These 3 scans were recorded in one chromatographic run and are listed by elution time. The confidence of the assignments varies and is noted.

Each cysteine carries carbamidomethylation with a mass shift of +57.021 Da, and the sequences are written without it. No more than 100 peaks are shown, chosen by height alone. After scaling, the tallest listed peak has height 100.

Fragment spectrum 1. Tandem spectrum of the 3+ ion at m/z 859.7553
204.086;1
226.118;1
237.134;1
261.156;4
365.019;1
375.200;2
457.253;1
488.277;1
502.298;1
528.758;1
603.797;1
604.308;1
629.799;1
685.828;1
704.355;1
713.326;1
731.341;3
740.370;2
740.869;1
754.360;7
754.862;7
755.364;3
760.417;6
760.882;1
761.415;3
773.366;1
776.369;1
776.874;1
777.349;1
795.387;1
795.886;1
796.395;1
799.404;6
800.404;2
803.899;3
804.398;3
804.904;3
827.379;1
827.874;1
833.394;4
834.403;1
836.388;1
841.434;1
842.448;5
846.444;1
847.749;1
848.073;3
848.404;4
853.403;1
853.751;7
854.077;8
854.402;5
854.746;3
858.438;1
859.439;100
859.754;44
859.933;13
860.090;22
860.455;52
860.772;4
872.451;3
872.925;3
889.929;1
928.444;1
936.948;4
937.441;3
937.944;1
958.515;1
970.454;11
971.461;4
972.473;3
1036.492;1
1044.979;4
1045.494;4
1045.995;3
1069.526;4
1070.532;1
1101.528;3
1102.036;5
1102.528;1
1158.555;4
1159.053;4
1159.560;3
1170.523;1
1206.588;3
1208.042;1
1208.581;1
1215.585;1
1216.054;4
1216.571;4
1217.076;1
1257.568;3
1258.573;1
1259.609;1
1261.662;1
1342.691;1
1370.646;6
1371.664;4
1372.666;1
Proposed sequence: LRQQASDQESNLHVHESELNNK with an M+1 precursor
Chance of being right: 0.99
Cleavages seen: 12 of 21 | Protein match: Epidermal growth factor receptor substrate 15-like 1 (A0A7M7Q5C0) | Species: Nasonia vitripennis | Residues whose order the peaks leave open: L1-D7, Q8-E9, S10-N11, S17-E18
Fragment matches: 261.156 -> y2; 375.200 -> y3; 488.277 -> y4; 704.355 -> y6; 833.394 -> y7; 970.454 -> y8; 1069.526 -> y9; 1206.588 -> y10; 603.797 -> y10^2+; 760.882 -> y13^2+; 799.404 -> b7; 528.758 -> b9^2+; 1257.568 -> b11; 1370.646 -> b12; 685.828 -> b12^2+; 754.360 -> b13^2+; 803.899 -> b14^2+; 936.948 -> b16^2+; 1044.979 -> b18^2+; 1101.528 -> b19^2+; 1158.555 -> b20^2+; 1215.585 -> b21^2+; 795.387 -> b14-NH3^2+; 928.444 -> b16-NH3^2+; 1036.492 -> b18-NH3^2+; 853.403 -> prec-H2O^3+; 853.751 -> prec-NH3^3+; 237.134 -> HV internal; 754.862 -> b13^2+ 13C; 755.364 -> b13^2+ 13C2; 795.886 -> b14-NH3^2+ 13C; 796.395 -> b14-NH3^2+ 13C2; 800.404 -> b7 13C; 804.398 -> b14^2+ 13C; 804.904 -> b14^2+ 13C2; 834.403 -> y7 13C; 971.461 -> y8 13C; 972.473 -> y8 13C2; 1070.532 -> y9 13C; 1102.036 -> b19^2+ 13C; 1159.053 -> b20^2+ 13C; 1159.560 -> b20^2+ 13C2; 1258.573 -> b11 13C

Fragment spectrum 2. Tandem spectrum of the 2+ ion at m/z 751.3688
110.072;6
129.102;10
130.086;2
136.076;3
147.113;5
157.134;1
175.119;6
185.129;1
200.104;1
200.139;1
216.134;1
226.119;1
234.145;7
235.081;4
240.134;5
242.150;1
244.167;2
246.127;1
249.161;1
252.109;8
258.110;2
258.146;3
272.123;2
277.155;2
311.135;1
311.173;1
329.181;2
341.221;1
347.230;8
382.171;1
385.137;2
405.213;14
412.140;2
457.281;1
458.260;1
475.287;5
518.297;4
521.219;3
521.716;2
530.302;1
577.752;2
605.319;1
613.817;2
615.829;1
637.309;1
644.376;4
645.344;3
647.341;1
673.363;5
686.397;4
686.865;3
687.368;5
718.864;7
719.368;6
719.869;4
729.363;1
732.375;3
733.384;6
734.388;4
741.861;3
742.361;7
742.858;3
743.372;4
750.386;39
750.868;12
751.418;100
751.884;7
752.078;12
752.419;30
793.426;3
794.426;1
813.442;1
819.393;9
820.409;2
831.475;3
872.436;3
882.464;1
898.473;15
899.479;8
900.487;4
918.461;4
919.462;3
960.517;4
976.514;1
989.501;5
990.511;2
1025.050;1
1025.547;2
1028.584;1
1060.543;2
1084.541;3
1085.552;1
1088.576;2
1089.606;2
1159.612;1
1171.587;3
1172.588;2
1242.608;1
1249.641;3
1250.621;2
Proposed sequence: NHCLYESHLISK with an M+1 precursor
Chance of being right: 0.99
Cleavages seen: 8 of 11 | Residues whose order the peaks leave open: N1-H2, E6-H8
Fragment matches: 147.113 -> y1; 234.145 -> y2; 347.230 -> y3; 813.442 -> y7; 976.514 -> y8; 1089.606 -> y9; 1249.641 -> y10; 252.109 -> b2; 412.140 -> b3; 521.219 -> b8^2+; 577.752 -> b9^2+; 129.102 -> y1-H2O; 130.086 -> y1-NH3; 216.134 -> y2-H2O; 235.081 -> b2-NH3; 741.861 -> prec-H2O^2+; 742.361 -> prec-NH3^2+; 750.868 -> prec^2+; 110.072 -> H immonium; 136.076 -> Y immonium; 521.716 -> b8^2+ 13C; 742.858 -> prec-NH3^2+ 13C

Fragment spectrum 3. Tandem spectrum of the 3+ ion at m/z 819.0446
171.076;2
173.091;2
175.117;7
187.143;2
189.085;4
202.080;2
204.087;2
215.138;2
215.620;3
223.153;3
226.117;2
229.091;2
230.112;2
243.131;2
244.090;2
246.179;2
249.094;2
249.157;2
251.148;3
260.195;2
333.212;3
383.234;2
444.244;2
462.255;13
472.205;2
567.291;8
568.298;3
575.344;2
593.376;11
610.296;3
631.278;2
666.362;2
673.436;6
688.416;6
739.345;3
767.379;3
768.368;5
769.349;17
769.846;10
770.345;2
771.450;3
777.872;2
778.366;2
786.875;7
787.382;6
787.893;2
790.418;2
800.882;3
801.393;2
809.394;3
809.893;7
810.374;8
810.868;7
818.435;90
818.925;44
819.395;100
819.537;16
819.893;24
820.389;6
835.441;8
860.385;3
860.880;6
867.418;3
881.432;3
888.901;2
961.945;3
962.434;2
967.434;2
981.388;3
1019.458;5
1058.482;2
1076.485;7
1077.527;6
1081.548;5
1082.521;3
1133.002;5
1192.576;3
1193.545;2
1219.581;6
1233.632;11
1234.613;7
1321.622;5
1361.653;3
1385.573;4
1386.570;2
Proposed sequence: STNNNEENKTEDNQM(ox)LIESVK with an M+2 precursor
Chance of being right: 0.50
Close rivals: STNNN(deam)EENKTEDNQM(ox)LIESVK with an M+1 precursor (0.25); STNNNEEN(deam)KTEDNQM(ox)LIESVK with an M+1 precursor (0.10)
Protein match: Alpha-taxilin (100122664, A0A7M7M1W5) | Species: Nasonia vitripennis
Fragment matches (best match): 246.179 -> y2; 333.212 -> y3; 462.255 -> y4; 575.344 -> y5; 688.416 -> y6; 835.441 -> y7; 1192.576 -> y10; 1321.622 -> y11; 961.945 -> y16^2+; 1133.002 -> y19^2+; 189.085 -> b2; 444.244 -> y4-H2O; 771.450 -> y7-CH4SO; 767.379 -> y13-NH3^2+; 888.901 -> y15-NH3^2+; 171.076 -> b2-H2O

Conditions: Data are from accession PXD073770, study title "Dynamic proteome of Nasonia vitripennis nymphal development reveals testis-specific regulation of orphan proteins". The sample material stems from Nasonia vitripennis. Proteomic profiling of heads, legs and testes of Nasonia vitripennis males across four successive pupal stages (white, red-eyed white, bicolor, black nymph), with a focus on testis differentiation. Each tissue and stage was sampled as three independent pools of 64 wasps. Protein digestion was performed with trypsin. Which instrument? Q Exactive HF.